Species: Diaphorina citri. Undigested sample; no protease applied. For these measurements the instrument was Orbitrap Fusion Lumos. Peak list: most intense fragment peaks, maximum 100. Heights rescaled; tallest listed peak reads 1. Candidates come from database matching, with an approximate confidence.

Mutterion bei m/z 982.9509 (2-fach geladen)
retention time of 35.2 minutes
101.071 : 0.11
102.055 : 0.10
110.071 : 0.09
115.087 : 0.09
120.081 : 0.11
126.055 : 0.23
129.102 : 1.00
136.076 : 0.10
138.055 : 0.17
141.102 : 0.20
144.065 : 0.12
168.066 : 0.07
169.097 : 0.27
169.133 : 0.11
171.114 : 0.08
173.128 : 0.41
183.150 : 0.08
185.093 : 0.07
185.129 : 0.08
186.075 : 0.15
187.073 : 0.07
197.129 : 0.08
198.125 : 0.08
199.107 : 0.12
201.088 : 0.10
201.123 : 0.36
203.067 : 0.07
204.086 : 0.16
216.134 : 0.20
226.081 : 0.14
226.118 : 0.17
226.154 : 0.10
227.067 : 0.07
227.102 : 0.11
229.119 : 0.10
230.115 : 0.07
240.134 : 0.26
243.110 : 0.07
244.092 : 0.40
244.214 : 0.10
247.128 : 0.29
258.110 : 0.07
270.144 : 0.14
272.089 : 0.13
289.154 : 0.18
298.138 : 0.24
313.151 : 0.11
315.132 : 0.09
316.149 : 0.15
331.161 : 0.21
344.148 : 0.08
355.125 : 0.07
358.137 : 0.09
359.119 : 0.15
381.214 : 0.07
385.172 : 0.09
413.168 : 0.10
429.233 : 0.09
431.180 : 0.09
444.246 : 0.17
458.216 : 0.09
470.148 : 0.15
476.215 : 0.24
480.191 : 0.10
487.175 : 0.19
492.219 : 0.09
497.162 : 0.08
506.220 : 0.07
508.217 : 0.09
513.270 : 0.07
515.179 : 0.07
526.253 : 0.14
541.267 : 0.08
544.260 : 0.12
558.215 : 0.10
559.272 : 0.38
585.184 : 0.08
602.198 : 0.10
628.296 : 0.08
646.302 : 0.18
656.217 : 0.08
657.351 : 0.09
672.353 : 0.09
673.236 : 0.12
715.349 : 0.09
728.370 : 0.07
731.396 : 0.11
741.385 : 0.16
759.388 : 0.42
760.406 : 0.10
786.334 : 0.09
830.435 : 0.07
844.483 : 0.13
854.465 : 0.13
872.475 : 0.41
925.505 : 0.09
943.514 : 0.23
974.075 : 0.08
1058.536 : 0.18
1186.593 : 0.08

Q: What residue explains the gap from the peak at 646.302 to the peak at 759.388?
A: The interval measures 113.086 and matches leucine or isoleucine (L/I), residue mass 113.084.

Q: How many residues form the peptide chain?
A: 18 amino acid residues.

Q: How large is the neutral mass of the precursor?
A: Neutral mass = 2 × (m/z − 1.00728) = 1963.887 Da.

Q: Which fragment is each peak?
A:
* 101.071 = immonium Q
* 102.055 = immonium E
* 198.125 = b2-H2O
* 199.107 = b2-NH3
* 216.134 = b2
* 229.119 = y2-H2O
* 247.128 = y2
* 313.151 = b3-H2O
* 315.132 = int(ADQ)
* 316.149 = y3-H2O
* 331.161 = b3
* 358.137 = int(DQN)
* 359.119 = int(NED)
* 429.233 = int(LDSL)
* 431.180 = int(DLDS)
* 444.246 = b4
* 487.175 = int(DQNE)
* 541.267 = b5-H2O
* 559.272 = b5
* 628.296 = b6-H2O
* 646.302 = b6
* 715.349 = b13^2+
* 731.396 = a7
* 741.385 = b7-H2O
* 759.388 = b7
* 854.465 = b8-H2O
* 872.475 = b8
* 925.505 = b9-H2O
* 943.514 = b9
* 1058.536 = b10
* 1186.593 = b11

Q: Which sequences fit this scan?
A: SKDLDSLLADQNEDSSID (prob. 0.99)

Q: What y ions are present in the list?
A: y2.

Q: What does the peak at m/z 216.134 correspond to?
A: The signal at m/z 216.134 is annotated b2: the first 2 residues (SK), charge 1+.